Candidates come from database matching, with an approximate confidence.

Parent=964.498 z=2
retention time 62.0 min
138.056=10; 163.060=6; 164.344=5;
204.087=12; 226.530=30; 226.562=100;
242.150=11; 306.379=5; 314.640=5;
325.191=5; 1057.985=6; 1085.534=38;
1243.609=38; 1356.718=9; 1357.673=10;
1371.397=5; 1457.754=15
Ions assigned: y9 (1085.534) | y11 +GT (1243.609) | y13 +TI (1457.754) | b2 +LQ (242.150) | b3-H2O (325.191)
Possible identities:
* LQTQTIGTPGNEWVVER 90%
Modified residues: none
Explained intensity: 34%
Bonds covered: 4 of 16
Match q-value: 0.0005
Protein: Amine oxidase domain-containing protein (FOMPIDRAFT_1132378, S8DS62)
Protein positions: 81-97
Precursor neutral mass: 1926.981 Da
Order not fixed by the main ion series: L1-Q2, T3-Q4, T5-I6, G7-T8, P9-R17

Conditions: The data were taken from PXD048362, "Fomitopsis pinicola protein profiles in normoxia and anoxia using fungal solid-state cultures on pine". The sample was obtained from Fomitopsis pinicola. The digestion used trypsin. Source instrument: Orbitrap Exploris 480.